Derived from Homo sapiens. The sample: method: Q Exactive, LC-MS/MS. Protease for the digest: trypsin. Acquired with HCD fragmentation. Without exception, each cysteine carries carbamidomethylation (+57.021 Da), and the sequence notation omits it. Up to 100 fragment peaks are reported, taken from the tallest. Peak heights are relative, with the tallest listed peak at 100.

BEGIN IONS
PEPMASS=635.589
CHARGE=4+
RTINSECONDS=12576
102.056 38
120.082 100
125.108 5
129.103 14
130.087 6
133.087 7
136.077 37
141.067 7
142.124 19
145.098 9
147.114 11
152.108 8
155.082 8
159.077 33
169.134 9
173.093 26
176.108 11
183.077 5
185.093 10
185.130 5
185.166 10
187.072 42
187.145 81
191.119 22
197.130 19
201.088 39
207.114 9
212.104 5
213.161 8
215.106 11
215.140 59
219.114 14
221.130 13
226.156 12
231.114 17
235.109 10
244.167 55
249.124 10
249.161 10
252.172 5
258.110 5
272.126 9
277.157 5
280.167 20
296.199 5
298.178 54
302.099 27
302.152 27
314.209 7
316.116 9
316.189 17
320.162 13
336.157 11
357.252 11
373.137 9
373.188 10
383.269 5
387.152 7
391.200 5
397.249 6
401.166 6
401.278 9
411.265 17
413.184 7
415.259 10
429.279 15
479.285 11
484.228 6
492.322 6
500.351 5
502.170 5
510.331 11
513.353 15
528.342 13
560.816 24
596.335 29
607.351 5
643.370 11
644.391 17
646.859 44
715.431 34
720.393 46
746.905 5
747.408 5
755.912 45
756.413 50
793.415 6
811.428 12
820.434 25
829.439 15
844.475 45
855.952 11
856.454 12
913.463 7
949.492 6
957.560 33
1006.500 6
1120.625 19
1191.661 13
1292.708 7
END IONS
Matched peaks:
| m/z | ion |
|---|---|
| 102.056 | Imm-E |
| 120.082 | Imm-F |
| 129.103 | y1-H2O |
| 130.087 | y1-NH3 |
| 136.077 | Imm-Y |
| 145.098 | internal TA-CO |
| 147.114 | y1 |
| 155.082 | internal TA-H2O |
| 159.077 | internal DA-CO |
| 173.093 | internal TA |
| 183.077 | internal AE-H2O |
| 185.166 | internal LV-CO |
| 187.072 | internal DA |
| 187.145 | a2 |
| 191.119 | internal AF-CO |
| 197.130 | b2-H2O |
| 201.088 | internal AE |
| 207.114 | internal AY-CO |
| 213.161 | internal LV |
| 215.140 | b2 |
| 219.114 | internal AF |
| 221.130 | internal FT-CO |
| 226.156 | y2-H2O |
| 231.114 | internal FT-H2O |
| 235.109 | internal AY |
| 244.167 | y2 |
| 249.124 | internal FT |
| 249.161 | internal YL-CO |
| 258.110 | internal ADA |
| 272.126 | internal AEA |
| 277.157 | internal YL |
| 296.199 | internal TLV-H2O |
| 298.178 | b3-H2O |
| 302.099 | internal DAD |
| 302.152 | internal AFT-H2O |
| 314.209 | internal TLV |
| 316.116 | internal DAE |
| 316.189 | b3 |
| 320.162 | internal AFT |
| 336.157 | internal TAY |
| 357.252 | y3 |
| 373.137 | internal DADA |
| 387.152 | internal ADAE |
| 391.200 | internal AFTA |
| 401.166 | internal VDAD |
| 411.265 | b4-H2O |
| 415.259 | internal TTLV |
| 479.285 | y8^2 |
| 500.351 | a5 |
| 510.331 | b5-H2O |
| 513.353 | y4 |
| 528.342 | b5 |
| 560.816 | y9^2 |
| 596.335 | y10^2 |
| 643.370 | b6 |
| 644.391 | y5 |
| 646.859 | y11^2 |
| 715.431 | y6 |
| 720.393 | y12^2 |
| 746.905 | y13-H2O^2 |
| 747.408 | y13-H2O^2 M+1 |
| 755.912 | y13^2 |
| 756.413 | y13^2 M+1 |
| 811.428 | b8-H2O |
| 820.434 | y14^2 |
| 829.439 | b8 |
| 844.475 | y7 |
| 855.952 | y15^2 |
| 856.454 | y15^2 M+1 |
| 913.463 | y16^2 |
| 957.560 | y8 |
| 1006.500 | y18^2 |
| 1120.625 | y9 |
| 1191.661 | y10 |
| 1292.708 | y11 |
Peptide call: LTTLVDADAEAFTAYLEAMRLPK
Match confidence: 0.99
Theoretical neutral mass: 2538.3040 Da; Explained intensity: 88%; Species: Homo sapiens; Neutral mass: 2538.327 Da